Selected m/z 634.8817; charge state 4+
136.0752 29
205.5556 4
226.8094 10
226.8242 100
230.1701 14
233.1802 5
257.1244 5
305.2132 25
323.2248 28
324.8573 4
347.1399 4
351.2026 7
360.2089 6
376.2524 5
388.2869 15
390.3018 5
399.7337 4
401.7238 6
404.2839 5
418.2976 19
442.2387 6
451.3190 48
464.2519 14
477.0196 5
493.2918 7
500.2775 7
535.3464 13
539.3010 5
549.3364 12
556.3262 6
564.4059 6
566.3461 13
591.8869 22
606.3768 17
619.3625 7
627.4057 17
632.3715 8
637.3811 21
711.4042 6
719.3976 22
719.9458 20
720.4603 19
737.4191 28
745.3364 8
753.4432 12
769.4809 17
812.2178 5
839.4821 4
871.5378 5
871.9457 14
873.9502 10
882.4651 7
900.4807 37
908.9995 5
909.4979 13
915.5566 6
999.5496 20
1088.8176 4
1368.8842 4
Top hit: (tmtpro)-IMTSYVVGQALK(tmtpro)ADK(tmtpro)
Certainty: confident
PTMs: a TMTpro tag on the N-terminus, a TMTpro tag on K12 and a TMTpro tag on K15; Formula: C96[13C]21H197N21[15N]6O31S; Precursor error: +2.4 ppm; Backbone bonds with an ion: 12 of 14; Neutral mass: 2535.498 Da; Residues the ladder does not order: T3-S4, G8-Q9
Matched peaks: y_1 at 451.32, y_2 at 566.35, y_3 at 637.38, y_4++ at 535.35, y_5++ at 591.89, y_6++ at 627.41, y_8++ at 719.95, y_9++ at 769.48, b_1 at 418.30, b_2 at 549.34, b_4 at 737.42, b_5 at 900.48, b_6 at 999.55, b_3-H2O at 632.37, b_5-H2O at 882.47, a_1 at 390.30, internal-GQA at 257.12, immonium Y at 136.08, cleaved tag at 305.21

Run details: Digested with trypsin. Source instrument: Orbitrap Fusion Lumos.